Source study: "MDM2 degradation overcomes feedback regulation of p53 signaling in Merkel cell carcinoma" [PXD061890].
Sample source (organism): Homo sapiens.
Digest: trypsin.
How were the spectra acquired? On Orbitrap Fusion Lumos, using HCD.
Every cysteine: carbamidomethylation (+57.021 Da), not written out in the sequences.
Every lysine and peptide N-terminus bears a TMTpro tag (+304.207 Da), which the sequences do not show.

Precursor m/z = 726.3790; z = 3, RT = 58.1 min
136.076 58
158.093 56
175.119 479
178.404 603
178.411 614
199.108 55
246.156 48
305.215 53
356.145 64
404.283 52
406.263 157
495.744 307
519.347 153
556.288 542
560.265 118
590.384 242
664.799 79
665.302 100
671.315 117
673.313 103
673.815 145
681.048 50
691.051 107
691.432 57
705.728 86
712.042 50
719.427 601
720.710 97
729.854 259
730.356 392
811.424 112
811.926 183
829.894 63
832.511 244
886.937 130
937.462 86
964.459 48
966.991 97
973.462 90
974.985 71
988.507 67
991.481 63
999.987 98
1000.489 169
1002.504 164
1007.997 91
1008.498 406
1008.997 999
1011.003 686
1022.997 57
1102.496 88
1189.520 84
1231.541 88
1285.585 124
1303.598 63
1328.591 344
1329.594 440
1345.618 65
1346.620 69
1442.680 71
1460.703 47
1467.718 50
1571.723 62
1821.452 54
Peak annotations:
y1	175.119
y2	246.156
y4	556.288
y5	671.315
y7++	495.744
y8++	560.265
y10	1345.618
y10++	673.313
y11++	729.854
y13++	829.894
b1	406.263
b2	519.347
b3	590.384
b4	719.427
b5	832.511
b11++	811.424
y1-NH3	158.093
y7-NH3	973.462
y8-NH3	1102.496
y9-NH3	1231.541
y10-NH3	1328.591
y10-NH3++	664.799
a4	691.432
prec-NH3+++	720.710
internal PEE	356.145
imm. Y	136.076
tag ion	305.215
y10-NH3++ 13C	665.302
y10++ 13C	673.815
y11++ 13C	730.356
b11++ 13C	811.926
y10-NH3 13C	1329.594
y10 13C	1346.620
Candidate: TLAELPEEYRDFYAR - 99%
Modified residues: only the fixed ones; Calculated mass: 2176.1125 Da; Intensity explained: 53%; Cleavages seen: 11 of 14; Source protein: tRNA wybutosine-synthesizing protein 5 (TYW5, A2RUC4); Taxon: Homo sapiens